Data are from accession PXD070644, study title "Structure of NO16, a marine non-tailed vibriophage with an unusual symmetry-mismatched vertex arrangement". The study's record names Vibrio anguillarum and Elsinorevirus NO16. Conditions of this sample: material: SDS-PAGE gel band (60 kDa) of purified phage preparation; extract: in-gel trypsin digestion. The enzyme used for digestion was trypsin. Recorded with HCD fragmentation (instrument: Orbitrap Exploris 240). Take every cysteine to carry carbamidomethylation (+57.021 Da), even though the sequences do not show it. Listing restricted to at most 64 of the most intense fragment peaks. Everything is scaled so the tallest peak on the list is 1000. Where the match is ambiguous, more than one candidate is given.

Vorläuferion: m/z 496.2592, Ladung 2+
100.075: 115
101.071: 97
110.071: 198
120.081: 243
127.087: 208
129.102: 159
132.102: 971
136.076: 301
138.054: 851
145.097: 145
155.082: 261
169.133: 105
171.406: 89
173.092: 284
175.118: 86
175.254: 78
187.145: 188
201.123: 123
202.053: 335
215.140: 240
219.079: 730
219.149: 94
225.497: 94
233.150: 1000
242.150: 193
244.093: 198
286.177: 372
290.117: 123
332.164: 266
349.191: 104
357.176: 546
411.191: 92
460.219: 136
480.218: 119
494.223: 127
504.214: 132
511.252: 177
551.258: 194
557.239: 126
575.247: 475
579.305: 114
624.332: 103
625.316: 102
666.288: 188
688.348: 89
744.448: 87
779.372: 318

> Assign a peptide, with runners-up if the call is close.
AM[+15.9949]LQDIATL, 0.99

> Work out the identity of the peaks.
132.102 -> y1 | 233.150 -> y2 | 219.079 -> b2 | 332.164 -> b3 | 460.219 -> b4 | 575.247 -> b5 | 215.140 -> y2-H2O | 286.177 -> y3-H2O | 155.082 -> b2-CH4SO | 511.252 -> b5-CH4SO | 557.239 -> b5-H2O | 624.332 -> b6-CH4SO | 357.176 -> LQD internal | 504.214 -> M[+15.9949]LQD internal | 101.071 -> Imm-Q

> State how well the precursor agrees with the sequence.
m/z calculated: 496.2601. Resulting error: -1.7 ppm.